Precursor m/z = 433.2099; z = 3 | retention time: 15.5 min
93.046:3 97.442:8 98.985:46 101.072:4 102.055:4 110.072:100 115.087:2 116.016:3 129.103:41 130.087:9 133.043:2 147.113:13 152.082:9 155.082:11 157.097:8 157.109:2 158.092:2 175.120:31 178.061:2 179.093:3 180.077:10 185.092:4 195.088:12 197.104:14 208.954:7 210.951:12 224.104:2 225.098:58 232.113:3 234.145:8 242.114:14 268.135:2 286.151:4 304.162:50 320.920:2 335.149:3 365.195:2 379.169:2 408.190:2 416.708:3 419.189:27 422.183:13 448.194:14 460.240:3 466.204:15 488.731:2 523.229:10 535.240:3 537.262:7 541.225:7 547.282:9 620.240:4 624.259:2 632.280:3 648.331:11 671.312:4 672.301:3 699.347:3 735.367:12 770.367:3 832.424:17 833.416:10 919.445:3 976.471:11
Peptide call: HSPGSPSTKN[Deamidated]ER
Est. probability: 99%
Runners-up: none
Mods: deamidation on N10
Calculated mass: 1296.6058 Da
Mass error: +1.6 ppm
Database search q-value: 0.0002
From protein: Ankyrin-2 (Ank2, Q8C8R3)
Protein positions: 1838-1849
Taxon: Mus musculus
Observed mass: 1296.608 Da
Order taken from the database: H1-S2
Explained peaks:
- y1, 175.120
- y2, 304.162
- y3, 419.189
- y4, 547.282
- y5, 648.331
- y6, 735.367
- y7, 832.424
- y7^2, 416.708
- y8, 919.445
- y9, 976.471
- y9^2, 488.731
- y10^2, 537.262
- b2, 225.098
- b4, 379.169
- b5, 466.204
- y1-18, 157.109
- y1-17, 158.092
- y2-18, 286.151
- b5-18, 448.194
- b7-18, 632.280
- a2, 197.104
- int PG, 155.082
- int SP-28, 157.097
- int SP, 185.092
- int SPG-18, 224.104
- int SPG, 242.114
- imm. E, 102.055
- imm. H, 110.072

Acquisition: The biological source of the sample is Mus musculus. Digestion of the proteins employed trypsin. The instrument in this experiment was Q Exactive Plus.